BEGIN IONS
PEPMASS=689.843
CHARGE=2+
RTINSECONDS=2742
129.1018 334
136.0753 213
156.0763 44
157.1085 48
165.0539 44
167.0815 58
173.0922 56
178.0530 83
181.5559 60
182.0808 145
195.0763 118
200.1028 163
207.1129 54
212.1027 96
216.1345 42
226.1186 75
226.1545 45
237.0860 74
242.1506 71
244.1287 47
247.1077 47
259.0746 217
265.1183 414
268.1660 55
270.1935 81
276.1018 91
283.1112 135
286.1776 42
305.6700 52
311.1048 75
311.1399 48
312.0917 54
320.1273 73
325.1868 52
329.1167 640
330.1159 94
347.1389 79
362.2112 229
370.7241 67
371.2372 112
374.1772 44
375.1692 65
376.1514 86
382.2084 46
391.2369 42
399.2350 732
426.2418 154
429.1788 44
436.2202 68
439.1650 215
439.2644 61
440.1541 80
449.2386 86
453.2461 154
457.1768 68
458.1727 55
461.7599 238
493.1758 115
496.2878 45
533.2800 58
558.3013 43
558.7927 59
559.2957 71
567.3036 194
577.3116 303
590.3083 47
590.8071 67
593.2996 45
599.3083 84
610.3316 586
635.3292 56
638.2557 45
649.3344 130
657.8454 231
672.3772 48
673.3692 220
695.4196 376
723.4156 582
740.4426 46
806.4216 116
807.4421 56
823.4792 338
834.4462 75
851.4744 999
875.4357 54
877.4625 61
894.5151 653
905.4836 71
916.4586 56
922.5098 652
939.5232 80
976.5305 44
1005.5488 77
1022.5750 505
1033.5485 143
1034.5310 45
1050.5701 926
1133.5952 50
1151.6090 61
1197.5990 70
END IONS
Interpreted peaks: 182.0808 = y1+; 329.1167 = y2+; 457.1768 = y3+; 270.1935 = b2+; 399.2350 = b3+; 496.2878 = b4+; 610.3316 = b5+; 305.6700 = b5++; 723.4156 = b6+; 362.2112 = b6++; 851.4744 = b7+; 426.2418 = b7++; 922.5098 = b8+; 461.7599 = b8++; 1050.5701 = b9+; 1197.5990 = b10+; 599.3083 = b10++; 265.1183 = y2-CH4SO+; 311.1048 = y2-H2O+; 439.1650 = y3-H2O+; 440.1541 = y3-NH3+; 916.4586 = y8-CH4SO+; 382.2084 = b3-NH3+; 593.2996 = b5-NH3+; 834.4462 = b7-NH3+; 905.4836 = b8-NH3+; 453.2461 = b8-NH3++; 1033.5485 = b9-NH3+; 371.2372 = a3+; 695.4196 = a6+; 823.4792 = a7+; 894.5151 = a8+; 1022.5750 = a9+; 657.8454 = parent-CH4SO++; 200.1028 = QA internal; 212.1027 = PN internal; 242.1506 = LQ internal; 276.1018 = QM[Oxidation] internal; 325.1868 = PNL internal; 347.1389 = AQM[Oxidation] internal; 136.0753 = immonium Y
Best candidate: RLEPNLQAQM[Oxidation]Y
Confidence: 0.99
Modified residues: oxidation on M10
Chemical formula: C59H95N17O19S
Calculated mass: 1377.6711 Da
Cleavages seen: 9 of 10
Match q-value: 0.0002
Protein match: AP-2 complex subunit alpha-2 (AP2A2, O94973)
Location: 906-916
Organism: Homo sapiens
Residues the ladder does not order: R1-L2

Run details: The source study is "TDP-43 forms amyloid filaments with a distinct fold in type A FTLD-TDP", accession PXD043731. Sample: Homo sapiens. The protease here was chymotrypsin. Fragmentation by HCD; spectra measured on Orbitrap Eclipse.